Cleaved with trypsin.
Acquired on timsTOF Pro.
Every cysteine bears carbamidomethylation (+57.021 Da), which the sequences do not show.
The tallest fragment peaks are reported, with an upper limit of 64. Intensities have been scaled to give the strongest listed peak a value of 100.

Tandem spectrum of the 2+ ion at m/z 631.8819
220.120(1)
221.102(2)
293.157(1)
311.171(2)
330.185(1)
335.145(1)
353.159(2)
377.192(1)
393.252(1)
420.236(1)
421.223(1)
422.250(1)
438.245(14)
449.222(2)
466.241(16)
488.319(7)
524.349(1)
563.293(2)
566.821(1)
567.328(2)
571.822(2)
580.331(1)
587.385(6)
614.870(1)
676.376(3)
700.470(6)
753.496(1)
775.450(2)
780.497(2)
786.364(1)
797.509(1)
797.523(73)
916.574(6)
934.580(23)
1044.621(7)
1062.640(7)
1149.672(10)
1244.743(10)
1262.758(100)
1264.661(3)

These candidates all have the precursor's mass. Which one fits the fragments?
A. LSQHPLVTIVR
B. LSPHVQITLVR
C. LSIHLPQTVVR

The answer is A, LSQHPLVTIVR.

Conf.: 99%
Ions assigned:
precursor 1262.758
y7 797.523
y8 934.580
b4 466.241
a4 438.245
y10 1149.672
y9-H2O 1044.621
y4 488.319
y9 1062.640
y6 700.470
y8-H2O 916.574
y5 587.385
b6 676.376
int(SQH) 353.159
b5 563.293
y7-NH3 780.497
b3-H2O 311.171
b7 775.450
y10-NH3²⁺ 566.821
int(SQH-H2O) 335.145